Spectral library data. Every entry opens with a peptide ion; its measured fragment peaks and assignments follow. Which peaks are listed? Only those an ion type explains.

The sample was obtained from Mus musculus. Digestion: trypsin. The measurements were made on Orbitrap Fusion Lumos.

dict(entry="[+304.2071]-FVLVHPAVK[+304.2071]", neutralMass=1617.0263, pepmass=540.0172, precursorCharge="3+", mz_values=np.array([110.072,120.081,141.103,169.098,305.216,424.289,451.325,452.278,523.356,550.390,551.353,621.430,664.441,718.483,763.514]), intensity_values=np.array([100,10,13,12,17,7,33,17,4,17,33,16,42,15,17]), annotation=["imm. H","imm. F","internal PA-CO","internal PA","cleaved tag","a1","y1","b1","a2","y2","b2","y3","b3","y4","b4"])
Reliability: 99%

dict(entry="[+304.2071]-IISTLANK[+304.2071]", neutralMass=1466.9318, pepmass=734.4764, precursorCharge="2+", mz_values=np.array([305.215,390.305,418.301,451.323,531.383,565.365,618.414,636.407,701.461,719.468,832.545,833.505,850.544,903.574,937.566]), intensity_values=np.array([89,44,100,79,33,36,20,20,15,26,19,14,12,18,17]), annotation=["cleaved tag","a1","b1","y1","b2","y2","b3","y3","b4-H2O","b4","b5","y5-NH3","y5","b6","y6"])
Reliability: 99%